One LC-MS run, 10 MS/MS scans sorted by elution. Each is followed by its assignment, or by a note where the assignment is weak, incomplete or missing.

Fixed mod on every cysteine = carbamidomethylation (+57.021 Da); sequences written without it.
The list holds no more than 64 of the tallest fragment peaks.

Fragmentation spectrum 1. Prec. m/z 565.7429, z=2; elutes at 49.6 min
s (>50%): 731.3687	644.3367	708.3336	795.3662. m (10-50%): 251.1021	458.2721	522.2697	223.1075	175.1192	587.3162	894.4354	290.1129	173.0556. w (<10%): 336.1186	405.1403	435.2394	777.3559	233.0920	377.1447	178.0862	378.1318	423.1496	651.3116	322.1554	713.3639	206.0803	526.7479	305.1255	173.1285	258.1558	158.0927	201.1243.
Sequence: GDYSGESLM(+15.99)R
Confidence: 99%
Not ruled out: -
Share of listed intensity explained: 82%
Observed mass: 1129.471 Da
Peptide ends: one end was not made by the enzyme
Identified fragments:
* 175.1192 = y1
* 322.1554 = y2
* 435.2394 = y3
* 522.2697 = y4
* 651.3116 = y5
* 708.3336 = y6
* 795.3662 = y7
* 173.0556 = b2
* 336.1186 = b3
* 423.1496 = b4
* 158.0927 = y1-NH3
* 258.1558 = y2-CH4SO
* 305.1255 = y2-NH3
* 458.2721 = y4-CH4SO
* 587.3162 = y5-CH4SO
* 644.3367 = y6-CH4SO
* 731.3687 = y7-CH4SO
* 777.3559 = y7-H2O
* 894.4354 = y8-CH4SO
* 405.1403 = b4-H2O

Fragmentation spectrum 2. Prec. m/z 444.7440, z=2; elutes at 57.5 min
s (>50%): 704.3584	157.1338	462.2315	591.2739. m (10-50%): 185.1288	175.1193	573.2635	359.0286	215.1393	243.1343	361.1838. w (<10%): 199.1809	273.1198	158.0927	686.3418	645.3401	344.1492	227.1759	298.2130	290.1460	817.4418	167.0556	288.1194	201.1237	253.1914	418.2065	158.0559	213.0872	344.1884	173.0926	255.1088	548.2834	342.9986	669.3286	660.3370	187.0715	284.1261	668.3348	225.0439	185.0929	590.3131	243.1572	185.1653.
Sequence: none found
Observed mass: 887.473 Da

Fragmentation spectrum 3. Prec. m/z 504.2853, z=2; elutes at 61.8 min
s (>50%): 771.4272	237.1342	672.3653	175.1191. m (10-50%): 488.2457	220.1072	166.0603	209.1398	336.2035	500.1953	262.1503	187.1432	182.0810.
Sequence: VHVAIPESR
Confidence: 99%
Not ruled out: -
Share of listed intensity explained: 82%
Observed mass: 1006.556 Da
Peptide ends: one end was not made by the enzyme
Identified fragments:
* 175.1191 = y1
* 262.1503 = y2
* 488.2457 = y4
* 672.3653 = y6
* 771.4272 = y7
* 237.1342 = b2
* 336.2035 = b3
* 209.1398 = a2

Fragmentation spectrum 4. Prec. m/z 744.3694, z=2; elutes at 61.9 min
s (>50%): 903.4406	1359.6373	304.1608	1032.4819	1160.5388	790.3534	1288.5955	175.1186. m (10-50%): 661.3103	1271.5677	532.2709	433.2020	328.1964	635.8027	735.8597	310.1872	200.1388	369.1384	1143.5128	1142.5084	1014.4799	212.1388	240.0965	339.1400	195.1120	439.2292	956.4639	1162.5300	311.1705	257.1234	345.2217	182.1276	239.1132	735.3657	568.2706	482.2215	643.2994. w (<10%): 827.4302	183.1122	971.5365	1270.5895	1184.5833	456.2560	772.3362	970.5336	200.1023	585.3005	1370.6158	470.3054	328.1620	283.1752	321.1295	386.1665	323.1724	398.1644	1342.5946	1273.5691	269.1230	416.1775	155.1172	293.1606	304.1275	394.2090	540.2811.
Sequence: not identified
Observed mass: 1486.724 Da

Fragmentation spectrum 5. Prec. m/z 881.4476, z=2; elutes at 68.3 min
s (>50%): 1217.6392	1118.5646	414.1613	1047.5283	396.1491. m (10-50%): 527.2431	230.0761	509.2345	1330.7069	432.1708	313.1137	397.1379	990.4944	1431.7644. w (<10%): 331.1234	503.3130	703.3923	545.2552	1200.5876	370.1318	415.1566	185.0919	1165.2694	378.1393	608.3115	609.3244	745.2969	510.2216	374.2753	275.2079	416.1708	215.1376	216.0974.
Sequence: unidentified
Observed mass: 1760.881 Da

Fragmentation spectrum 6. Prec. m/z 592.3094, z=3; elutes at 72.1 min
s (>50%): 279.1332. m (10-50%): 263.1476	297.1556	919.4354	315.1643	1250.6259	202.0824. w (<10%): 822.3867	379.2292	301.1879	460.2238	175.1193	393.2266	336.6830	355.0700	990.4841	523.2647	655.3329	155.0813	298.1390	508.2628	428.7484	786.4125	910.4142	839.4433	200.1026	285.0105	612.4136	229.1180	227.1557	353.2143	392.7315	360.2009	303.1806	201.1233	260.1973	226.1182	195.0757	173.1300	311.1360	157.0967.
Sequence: no reliable match
Observed mass: 1773.906 Da

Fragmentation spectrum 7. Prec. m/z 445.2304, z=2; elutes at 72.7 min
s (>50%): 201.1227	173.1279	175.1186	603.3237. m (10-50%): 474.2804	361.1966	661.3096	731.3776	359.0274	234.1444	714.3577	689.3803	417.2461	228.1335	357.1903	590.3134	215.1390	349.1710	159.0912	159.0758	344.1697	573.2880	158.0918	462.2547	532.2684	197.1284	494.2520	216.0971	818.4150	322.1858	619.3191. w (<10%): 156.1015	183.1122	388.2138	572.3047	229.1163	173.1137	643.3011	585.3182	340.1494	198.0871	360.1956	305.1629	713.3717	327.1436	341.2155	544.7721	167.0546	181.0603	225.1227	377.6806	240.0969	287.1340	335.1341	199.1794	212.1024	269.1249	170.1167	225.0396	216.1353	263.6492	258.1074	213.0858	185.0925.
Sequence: no reliable match
Observed mass: 888.446 Da

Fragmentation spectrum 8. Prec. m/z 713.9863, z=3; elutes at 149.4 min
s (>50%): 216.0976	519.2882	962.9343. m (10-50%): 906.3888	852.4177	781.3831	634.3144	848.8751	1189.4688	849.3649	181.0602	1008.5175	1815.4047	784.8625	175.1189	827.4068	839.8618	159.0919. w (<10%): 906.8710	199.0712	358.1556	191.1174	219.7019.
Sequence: SQIDESSFTDGVAFDGSSIR with a sodium ion in place of a proton (+21.982 Da); the site is not settled
Confidence: 90%
Not ruled out: -
Observed mass: 2138.937 Da
Identified fragments:
* 175.1189 = y1
* 519.2882 = y5
* 634.3144 = y6
* 781.3831 = y7
* 852.4177 = y8
* 1008.5175 = y10
* 848.8751 = y16^2
* 906.3888 = y17^2
* 962.9343 = y18^2
* 216.0976 = b2
* 1189.4688 = b11
* 839.8618 = y16-H2O^2
* 199.0712 = b2-NH3

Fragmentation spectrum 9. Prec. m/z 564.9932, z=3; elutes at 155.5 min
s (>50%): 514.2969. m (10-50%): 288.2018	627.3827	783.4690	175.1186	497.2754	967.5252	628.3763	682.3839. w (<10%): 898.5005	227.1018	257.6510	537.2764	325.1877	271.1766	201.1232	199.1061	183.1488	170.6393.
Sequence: not identified
Observed mass: 1691.958 Da

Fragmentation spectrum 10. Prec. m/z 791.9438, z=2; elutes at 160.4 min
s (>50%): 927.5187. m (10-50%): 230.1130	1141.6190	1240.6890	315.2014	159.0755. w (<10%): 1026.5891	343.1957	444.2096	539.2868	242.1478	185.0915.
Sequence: TGAIVDVP(+15.99)VGEAILGR
Confidence: 35%
Not ruled out: -
Observed mass: 1581.873 Da
Identified fragments:
* 927.5187 = y9
* 1026.5891 = y10
* 1141.6190 = y11
* 1240.6890 = y12
* 159.0755 = b2
* 230.1130 = b3
* 343.1957 = b4
* 539.2868 = b6-H2O
* 315.2014 = a4
* 242.1478 = internal GAI

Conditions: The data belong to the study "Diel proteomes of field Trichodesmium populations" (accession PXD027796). Field populations of the nitrogen-fixing cyanobacterium Trichodesmium were sampled over a diel cycle in the subtropical Atlantic to follow day-night oscillations of the proteome. Colonies were collected in biological triplicate at several time points, and the study asks how photosynthesis and nitrogen fixation can occur together during the day. Sample details: organism: Trichodesmium; material: colonies of mixed morphology; setting: open ocean surface, subtropical Atlantic; extract: SDS protein extract, tryptic digest. The proteins were cleaved with trypsin. Mass spectrometer: Q Exactive HF.